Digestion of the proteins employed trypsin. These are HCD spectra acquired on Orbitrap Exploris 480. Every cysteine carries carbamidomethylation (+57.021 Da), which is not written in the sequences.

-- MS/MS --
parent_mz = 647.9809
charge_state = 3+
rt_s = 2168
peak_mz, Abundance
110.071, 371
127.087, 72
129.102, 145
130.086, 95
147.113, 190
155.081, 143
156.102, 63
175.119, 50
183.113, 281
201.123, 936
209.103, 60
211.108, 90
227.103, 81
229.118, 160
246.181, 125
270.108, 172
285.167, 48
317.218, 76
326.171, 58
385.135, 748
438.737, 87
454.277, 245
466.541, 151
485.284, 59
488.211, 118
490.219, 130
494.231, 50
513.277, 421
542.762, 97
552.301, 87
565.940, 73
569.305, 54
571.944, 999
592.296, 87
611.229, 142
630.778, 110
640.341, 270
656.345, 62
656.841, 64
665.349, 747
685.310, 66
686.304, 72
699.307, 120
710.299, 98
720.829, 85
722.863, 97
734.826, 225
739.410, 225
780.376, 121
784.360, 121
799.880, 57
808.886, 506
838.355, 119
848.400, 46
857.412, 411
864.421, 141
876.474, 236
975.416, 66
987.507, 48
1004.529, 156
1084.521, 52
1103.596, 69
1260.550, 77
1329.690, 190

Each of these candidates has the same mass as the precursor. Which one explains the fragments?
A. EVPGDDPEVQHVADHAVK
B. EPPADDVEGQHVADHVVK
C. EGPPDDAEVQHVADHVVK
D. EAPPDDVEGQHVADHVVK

The answer is A, EVPGDDPEVQHVADHAVK. Looking at matched b and y ions, we get 21 for A, 3 for B, 3 for C and 2 for D.

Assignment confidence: very high
Peak identities: 571.944 [y16^3], 201.123 [a2], 385.135 [int PGDD], 665.349 [y12^2], 808.886 [y15^2], 857.412 [y16^2], 110.071 [Imm-H], 640.341 [y6], 454.277 [y4], 876.474 [y8], 739.410 [y7], 147.113 [y1], 1329.690 [y12], 270.108 [int PGD], 229.118 [b2], 1004.529 [y9], 129.102 [y1-H2O], 155.081 [int PG], 611.229 [int PGDDPE], 246.181 [y2], 780.376 [y14^2], 710.299 [b7], 722.863 [y13^2], 130.086 [y1-NH3], 211.108 [b2-H2O], 438.737 [y8^2], 552.301 [y10^2], 227.103 [int PE], 317.218 [y3], 127.087 [int PG-CO], 1103.596 [y10], 656.841 [y12-NH3^2], 656.345 [y12-H2O^2], 209.103 [int HA], 326.171 [b3], 799.880 [y15-H2O^2], 569.305 [y5], 987.507 [y9-NH3], 848.400 [y16-H2O^2]